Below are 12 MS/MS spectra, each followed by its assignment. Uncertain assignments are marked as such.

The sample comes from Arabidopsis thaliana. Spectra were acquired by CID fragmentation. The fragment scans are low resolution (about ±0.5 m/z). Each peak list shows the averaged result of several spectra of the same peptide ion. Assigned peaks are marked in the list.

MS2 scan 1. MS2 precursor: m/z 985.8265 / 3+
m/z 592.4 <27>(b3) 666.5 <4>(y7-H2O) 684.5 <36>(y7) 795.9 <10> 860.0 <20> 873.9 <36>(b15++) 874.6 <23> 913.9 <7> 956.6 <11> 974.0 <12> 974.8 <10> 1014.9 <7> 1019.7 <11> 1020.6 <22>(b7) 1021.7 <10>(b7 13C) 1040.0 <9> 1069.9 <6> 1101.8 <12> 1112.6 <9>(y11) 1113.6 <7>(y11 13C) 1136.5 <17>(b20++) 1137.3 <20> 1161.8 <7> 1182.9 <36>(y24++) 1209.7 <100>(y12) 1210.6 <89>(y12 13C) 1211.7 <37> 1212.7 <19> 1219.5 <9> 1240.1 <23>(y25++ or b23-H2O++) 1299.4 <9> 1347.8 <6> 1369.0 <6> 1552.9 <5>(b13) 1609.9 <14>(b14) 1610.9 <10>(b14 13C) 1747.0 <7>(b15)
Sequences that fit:
1. (itraq8)-GDDSVLQ(deam)FGGGTLGHPWGNAPGAVANR | 0.85
2. something unlisted | 0.15
PTMs: an iTRAQ 8-plex tag on the N-terminus and deamidation on Q7 | Explained intensity: 64% | Taxon: Arabidopsis thaliana

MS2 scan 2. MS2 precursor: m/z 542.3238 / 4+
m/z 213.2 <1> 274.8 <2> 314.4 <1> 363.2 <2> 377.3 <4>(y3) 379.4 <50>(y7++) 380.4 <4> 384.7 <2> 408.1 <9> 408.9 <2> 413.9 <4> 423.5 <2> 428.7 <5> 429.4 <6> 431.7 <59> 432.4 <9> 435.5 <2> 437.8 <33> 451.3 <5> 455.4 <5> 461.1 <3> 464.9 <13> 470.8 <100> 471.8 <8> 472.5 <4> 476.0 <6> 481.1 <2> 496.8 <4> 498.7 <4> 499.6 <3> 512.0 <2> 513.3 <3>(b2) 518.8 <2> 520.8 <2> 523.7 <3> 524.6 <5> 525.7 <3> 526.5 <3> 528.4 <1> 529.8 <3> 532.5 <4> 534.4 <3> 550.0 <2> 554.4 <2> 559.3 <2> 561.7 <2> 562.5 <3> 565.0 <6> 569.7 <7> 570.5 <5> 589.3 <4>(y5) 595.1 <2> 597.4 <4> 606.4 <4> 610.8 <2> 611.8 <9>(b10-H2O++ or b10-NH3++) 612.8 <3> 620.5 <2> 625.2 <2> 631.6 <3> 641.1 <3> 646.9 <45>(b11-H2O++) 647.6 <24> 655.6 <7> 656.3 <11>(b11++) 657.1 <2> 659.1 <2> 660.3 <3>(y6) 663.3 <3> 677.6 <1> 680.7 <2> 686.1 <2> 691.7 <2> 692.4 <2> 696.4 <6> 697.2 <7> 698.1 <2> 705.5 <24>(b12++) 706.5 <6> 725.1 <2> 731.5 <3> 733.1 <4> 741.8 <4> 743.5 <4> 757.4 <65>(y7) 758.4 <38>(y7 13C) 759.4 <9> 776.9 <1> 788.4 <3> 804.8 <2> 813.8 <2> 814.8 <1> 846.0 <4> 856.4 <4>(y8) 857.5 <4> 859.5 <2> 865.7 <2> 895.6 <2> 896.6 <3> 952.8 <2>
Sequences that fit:
1. (itraq8)-HAIVSAIAATAVPALVMAR | 0.99
PTMs: an iTRAQ 8-plex tag on the N-terminus | Explained intensity: 34%

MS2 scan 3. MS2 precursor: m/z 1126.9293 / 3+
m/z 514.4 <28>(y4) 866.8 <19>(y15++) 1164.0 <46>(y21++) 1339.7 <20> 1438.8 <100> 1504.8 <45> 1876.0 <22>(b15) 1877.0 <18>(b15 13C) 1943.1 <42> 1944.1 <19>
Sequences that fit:
1. (itraq8)-YAAISQDN(deam)GLVPIVEPEILLDGDHPIER | 0.55
2. something unlisted | 0.45

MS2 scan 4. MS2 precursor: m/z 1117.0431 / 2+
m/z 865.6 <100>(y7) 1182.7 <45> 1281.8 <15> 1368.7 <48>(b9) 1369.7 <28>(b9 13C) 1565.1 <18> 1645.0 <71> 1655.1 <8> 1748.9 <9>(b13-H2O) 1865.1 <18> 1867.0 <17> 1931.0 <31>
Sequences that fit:
1. (itraq8)-GYPGYM(ox)YTDLATIYER | 0.60
2. something unlisted | 0.40

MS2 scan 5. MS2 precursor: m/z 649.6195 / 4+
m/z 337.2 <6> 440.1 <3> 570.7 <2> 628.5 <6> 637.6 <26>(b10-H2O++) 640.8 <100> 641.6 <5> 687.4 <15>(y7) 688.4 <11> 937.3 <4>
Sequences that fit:
1. (itraq8)-VSTVSTSPIDGQK(itraq8)PGTSGLR | 0.60
2. something unlisted | 0.40

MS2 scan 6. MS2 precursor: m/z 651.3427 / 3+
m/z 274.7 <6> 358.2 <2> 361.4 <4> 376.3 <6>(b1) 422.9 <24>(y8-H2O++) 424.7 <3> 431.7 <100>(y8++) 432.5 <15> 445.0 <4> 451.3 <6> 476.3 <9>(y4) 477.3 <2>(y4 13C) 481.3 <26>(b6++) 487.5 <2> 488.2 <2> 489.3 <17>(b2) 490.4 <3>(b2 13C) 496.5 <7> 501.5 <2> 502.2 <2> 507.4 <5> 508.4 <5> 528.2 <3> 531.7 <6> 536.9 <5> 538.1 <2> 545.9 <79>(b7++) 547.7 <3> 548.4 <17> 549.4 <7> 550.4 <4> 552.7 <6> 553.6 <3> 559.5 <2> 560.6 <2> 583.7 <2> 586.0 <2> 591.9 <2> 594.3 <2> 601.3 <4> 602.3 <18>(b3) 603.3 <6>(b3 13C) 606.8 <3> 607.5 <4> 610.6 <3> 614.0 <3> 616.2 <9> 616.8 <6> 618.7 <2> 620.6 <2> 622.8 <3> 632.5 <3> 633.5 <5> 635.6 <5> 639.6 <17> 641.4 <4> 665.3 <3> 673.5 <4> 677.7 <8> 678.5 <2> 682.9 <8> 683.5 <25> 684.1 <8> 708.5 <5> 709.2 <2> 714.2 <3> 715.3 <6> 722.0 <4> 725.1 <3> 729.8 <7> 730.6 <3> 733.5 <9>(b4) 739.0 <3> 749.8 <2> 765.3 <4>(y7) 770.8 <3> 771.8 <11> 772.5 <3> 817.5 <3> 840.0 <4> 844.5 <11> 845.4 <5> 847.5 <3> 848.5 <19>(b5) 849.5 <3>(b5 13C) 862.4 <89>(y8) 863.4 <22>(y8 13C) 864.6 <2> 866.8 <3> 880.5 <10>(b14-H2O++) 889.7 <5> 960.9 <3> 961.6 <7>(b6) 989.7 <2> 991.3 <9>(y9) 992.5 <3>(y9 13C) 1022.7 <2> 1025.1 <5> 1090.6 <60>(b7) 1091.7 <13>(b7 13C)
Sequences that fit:
1. (itraq8)-AILMDLEPGTMDSVR | 0.99
PTMs: an iTRAQ 8-plex tag on the N-terminus | Explained intensity: 59% | Taxon: Arabidopsis thaliana

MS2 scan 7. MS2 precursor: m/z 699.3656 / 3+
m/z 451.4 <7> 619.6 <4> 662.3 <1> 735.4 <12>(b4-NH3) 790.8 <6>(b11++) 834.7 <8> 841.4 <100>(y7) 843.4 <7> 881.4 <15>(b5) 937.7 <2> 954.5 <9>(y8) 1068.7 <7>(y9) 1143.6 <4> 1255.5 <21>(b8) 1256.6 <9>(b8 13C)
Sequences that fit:
1. (itraq8)-C(cam)MVGEFNLPLDIIDR | 0.90
PTMs: an iTRAQ 8-plex tag on the N-terminus and carbamidomethylation on C1 | Explained intensity: 84% | Taxon: Arabidopsis thaliana

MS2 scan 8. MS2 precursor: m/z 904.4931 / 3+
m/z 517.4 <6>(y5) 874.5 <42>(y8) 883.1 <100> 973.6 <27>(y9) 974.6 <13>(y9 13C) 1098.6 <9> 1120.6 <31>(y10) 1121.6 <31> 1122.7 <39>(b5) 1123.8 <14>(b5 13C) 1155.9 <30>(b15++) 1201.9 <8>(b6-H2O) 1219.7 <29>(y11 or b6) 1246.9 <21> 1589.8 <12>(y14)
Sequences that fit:
1. (itraq8)-AK(itraq8)ENAPC(cam)IVFVDEIDAVGR | 0.90
PTMs: an iTRAQ 8-plex tag on the N-terminus, an iTRAQ 8-plex tag on K2 and carbamidomethylation on C7 | Explained intensity: 61%

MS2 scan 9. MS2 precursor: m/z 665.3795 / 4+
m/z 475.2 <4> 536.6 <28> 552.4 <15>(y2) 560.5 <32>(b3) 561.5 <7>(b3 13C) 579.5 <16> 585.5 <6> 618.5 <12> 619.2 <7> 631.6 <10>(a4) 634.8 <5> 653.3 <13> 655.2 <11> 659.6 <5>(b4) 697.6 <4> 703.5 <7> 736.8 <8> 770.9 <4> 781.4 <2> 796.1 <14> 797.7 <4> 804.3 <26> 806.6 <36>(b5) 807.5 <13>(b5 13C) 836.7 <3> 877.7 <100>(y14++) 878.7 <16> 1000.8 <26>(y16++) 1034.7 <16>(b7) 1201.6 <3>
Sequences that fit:
1. (itraq8)-IAAVFVEPIQGEGGIYSATK(itraq8) | 0.90
PTMs: an iTRAQ 8-plex tag on the N-terminus and an iTRAQ 8-plex tag on K20 | Explained intensity: 58% | Taxon: Arabidopsis thaliana

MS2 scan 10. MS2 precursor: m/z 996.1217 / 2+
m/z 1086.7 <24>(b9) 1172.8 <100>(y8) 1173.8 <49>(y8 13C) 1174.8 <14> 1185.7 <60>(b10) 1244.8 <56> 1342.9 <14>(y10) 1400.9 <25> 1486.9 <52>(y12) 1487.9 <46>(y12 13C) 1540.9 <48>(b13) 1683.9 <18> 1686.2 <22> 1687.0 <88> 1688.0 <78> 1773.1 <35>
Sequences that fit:
1. (itraq8)-TVSGVAGPLVILEK(itraq8) | 0.90
PTMs: an iTRAQ 8-plex tag on the N-terminus and an iTRAQ 8-plex tag on K14 | Explained intensity: 54% | Taxon: Arabidopsis thaliana

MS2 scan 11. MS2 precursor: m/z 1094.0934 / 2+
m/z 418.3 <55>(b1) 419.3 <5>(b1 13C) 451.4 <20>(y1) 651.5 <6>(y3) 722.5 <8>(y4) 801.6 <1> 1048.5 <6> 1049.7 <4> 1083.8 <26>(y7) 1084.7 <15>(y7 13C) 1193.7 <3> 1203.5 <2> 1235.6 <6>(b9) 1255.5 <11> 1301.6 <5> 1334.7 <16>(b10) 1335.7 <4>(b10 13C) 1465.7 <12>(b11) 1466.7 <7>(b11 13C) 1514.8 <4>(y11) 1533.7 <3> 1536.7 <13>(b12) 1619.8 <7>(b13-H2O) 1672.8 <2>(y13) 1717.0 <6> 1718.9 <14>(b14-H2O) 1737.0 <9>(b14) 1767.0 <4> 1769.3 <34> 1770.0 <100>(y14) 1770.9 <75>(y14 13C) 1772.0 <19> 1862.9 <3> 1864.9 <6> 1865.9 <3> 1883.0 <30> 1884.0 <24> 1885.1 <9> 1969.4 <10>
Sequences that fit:
1. (itraq8)-LPSAC(cam)VGDMVMATVK(itraq8) | 0.99
PTMs: an iTRAQ 8-plex tag on the N-terminus, carbamidomethylation on C5 and an iTRAQ 8-plex tag on K15 | Explained intensity: 69% | Taxon: Arabidopsis thaliana

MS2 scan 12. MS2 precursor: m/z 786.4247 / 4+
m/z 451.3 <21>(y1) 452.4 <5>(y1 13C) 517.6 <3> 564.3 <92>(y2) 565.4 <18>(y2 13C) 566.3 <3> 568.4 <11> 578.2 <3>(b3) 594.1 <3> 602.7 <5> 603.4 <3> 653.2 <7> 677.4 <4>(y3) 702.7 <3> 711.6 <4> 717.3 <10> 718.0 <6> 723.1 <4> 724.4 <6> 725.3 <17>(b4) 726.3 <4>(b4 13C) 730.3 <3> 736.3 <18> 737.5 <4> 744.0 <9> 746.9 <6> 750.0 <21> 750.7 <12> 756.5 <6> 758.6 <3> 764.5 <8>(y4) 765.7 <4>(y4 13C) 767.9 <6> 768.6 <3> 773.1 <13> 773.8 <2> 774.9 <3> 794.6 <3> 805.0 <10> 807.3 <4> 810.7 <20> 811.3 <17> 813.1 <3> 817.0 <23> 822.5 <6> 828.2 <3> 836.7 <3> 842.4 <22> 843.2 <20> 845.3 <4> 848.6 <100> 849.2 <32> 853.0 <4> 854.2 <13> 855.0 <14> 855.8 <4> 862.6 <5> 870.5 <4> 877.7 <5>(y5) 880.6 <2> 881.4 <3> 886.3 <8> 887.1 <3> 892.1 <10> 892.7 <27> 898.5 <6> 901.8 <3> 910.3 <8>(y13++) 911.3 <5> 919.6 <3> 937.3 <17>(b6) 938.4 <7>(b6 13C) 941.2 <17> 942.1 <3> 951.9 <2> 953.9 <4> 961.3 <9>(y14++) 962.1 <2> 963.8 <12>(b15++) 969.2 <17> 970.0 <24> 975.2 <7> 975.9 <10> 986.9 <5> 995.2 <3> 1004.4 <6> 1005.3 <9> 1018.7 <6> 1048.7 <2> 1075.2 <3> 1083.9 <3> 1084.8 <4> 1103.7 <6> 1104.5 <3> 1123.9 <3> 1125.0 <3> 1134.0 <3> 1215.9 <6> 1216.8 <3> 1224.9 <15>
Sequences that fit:
1. (itraq8)-N(deam)GTFPDPTSTDNPEFQIVLSIIK(itraq8) | 0.99
PTMs: an iTRAQ 8-plex tag on the N-terminus, deamidation on N1 and an iTRAQ 8-plex tag on K23 | Explained intensity: 24% | Taxon: Arabidopsis thaliana